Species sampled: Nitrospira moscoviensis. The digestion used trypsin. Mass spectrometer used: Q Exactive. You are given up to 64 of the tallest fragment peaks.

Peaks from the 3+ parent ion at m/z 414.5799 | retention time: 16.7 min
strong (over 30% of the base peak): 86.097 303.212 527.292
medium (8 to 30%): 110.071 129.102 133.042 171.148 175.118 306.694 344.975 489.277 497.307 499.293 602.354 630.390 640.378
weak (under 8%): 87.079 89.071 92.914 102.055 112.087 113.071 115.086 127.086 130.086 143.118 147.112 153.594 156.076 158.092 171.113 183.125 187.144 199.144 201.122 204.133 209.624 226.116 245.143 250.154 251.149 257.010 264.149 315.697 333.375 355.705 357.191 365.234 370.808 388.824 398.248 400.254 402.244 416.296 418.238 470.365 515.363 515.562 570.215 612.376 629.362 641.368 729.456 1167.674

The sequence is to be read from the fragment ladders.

The neutral mass of the precursor (m/z 414.5799, 3+) is 1240.718 Da.

Starting from water plus a proton (19.018), the y series reads from the C-terminus:
y1 175.118: +156.100 = R
y2 303.212: +128.094 = K
y3 418.238: +115.026 = D
y4 489.277: +71.039 = A
y5 602.354: +113.077 = L/I
The whole peptide (MH+) lies 639.37 above the last y ion, matching residues left unassigned

Reading the b ions from the N-terminus, with a proton (1.007) as the start:
b(n) 398.248: +397.241 = residues left unassigned
b(n) 527.292: +129.044 = E
b(n) 640.378: +113.086 = L/I

What the steps support is [397.241 Da]ELLADKR; they leave the rest open. L is written for L/I.

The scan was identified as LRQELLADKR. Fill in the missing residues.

397.241 Da is LRQ, whose residues add up to 397.244.
Total: 1240.725 Da calculated, 1240.718 Da from the precursor.

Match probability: 99%
Labelled peaks: 86.097: immonium L/I, 303.212: y2, 527.292: b4, 175.118: y1, 640.378: b5, 489.277: y4, 602.354: y5, 499.293: a4, 612.376: a5, 418.238: y3, 112.087: immonium R-NH3, 264.149: b4^2+, 127.086: b2-NH3^2+, 102.055: immonium E, 245.143: y4^2+, 398.248: b3, 158.092: y1-NH3, 209.624: y3^2+
Probable second peptide in the scan: VVDVLKR, 2+, precursor 414.77. Ions: 199.144: b2, 416.296: y3, 515.363: y4, 630.390: y5, 729.456: y6